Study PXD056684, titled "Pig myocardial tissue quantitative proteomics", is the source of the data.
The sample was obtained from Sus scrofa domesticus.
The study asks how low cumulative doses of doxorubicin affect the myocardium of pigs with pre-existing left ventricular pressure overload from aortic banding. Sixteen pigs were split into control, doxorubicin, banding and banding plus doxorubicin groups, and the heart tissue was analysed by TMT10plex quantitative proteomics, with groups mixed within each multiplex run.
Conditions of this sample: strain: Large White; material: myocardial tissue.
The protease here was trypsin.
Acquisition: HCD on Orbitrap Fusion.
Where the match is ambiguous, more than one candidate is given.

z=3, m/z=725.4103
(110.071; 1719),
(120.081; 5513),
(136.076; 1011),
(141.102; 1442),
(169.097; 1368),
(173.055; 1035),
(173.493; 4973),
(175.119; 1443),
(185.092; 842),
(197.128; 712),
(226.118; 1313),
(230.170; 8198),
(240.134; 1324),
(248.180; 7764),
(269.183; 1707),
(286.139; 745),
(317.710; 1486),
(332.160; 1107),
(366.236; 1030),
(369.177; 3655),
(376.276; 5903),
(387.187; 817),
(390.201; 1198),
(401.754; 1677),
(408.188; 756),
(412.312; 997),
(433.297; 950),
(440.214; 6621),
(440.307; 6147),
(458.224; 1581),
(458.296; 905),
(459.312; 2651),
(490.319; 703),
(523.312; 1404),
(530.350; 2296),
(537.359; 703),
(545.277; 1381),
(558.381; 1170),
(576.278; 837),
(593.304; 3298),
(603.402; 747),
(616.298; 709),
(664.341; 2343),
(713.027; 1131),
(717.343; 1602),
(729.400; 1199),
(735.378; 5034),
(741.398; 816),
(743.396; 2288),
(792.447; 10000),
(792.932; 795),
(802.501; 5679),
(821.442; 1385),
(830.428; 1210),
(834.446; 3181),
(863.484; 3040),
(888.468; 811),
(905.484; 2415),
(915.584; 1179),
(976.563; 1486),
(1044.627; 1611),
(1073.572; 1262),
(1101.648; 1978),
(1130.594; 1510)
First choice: [+229.1629]-PLPPPAIEGPAAVAAPAYSR (near certain, 99%)
Elemental formula: C98[13C]4H161N24[15N]O27
Theoretical neutral mass: 2173.2098 Da
Precursor mass error: -0.3 ppm
Share of listed intensity explained: 37%
Backbone bonds with an ion: 12 of 19
Peak assignments: intact tag at 230.17 | b2 at 440.31 | b6 at 802.50 | y7 at 735.38 | y5 at 593.30 | y8 at 834.45 | y9 at 905.48 | y6 at 664.34 | b9 at 1101.65 | b8 at 1044.63 | y12 at 1130.59 | y1 at 175.12 | internal PAA at 240.13 | internal GPA at 226.12 | y11 at 1073.57 | b7 at 915.58 | internal PAY at 332.16 | imm. Y at 136.08 | a2 at 412.31 | y5-NH3 at 576.28 | y3-NH3 at 408.19 | b3 at 537.36